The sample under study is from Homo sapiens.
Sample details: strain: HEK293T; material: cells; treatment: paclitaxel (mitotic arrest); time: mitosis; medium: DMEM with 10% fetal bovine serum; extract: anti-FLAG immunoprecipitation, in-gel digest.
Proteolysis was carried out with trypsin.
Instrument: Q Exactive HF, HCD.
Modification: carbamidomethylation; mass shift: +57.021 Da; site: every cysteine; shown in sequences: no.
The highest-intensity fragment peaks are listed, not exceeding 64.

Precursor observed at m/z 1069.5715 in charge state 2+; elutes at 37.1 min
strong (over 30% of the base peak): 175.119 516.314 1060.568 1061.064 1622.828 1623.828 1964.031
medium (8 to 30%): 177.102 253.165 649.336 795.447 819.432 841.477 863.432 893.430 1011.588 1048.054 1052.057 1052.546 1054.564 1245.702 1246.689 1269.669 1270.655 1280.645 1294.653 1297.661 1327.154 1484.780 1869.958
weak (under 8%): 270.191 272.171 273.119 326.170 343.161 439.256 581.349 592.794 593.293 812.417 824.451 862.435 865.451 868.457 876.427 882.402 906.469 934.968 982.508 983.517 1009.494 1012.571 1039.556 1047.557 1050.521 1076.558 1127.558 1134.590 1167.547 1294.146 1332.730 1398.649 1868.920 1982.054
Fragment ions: y1 +R 175.119, y4 +LLD 516.314, y7 +PID 841.477, y9 +GI 1011.588, y11 +PH 1245.702, y12 +S 1332.730, y14 +YQ 1623.828, y14^2 812.417, y16^2 +TS 906.469, y17 +G 1868.920, y17^2 934.968, b2 +IR 270.191, b8 893.430, b10 +PH 1127.558, b11^2 +G 592.794, b12 +I 1297.661, b12^2 649.336, b15 +PID 1622.828, b16^2 +L 868.457, b18 +LD 1964.031, b18^2 982.508, y2-NH3 273.119, y7-NH3 824.451, b2-NH3 253.165, b8-NH3 876.427, b11-NH3 1167.547, b12-NH3 1280.645, a8 865.451, a12 1269.669, p-H2O^2 1060.568, p-NH3^2 1061.064, PID internal 326.170, IPID internal 439.256, b11^2 isotope 593.293
Peptide: IRGTSYQSPHGIPIDLLDR (99%)
Modifications: none | Molecular formula: C94H152N28O29 | Calculated monoisotopic mass: 2137.1280 Da | Mass error: +0.2 ppm | Explained intensity: 72% | Precursor neutral mass: 2137.128 Da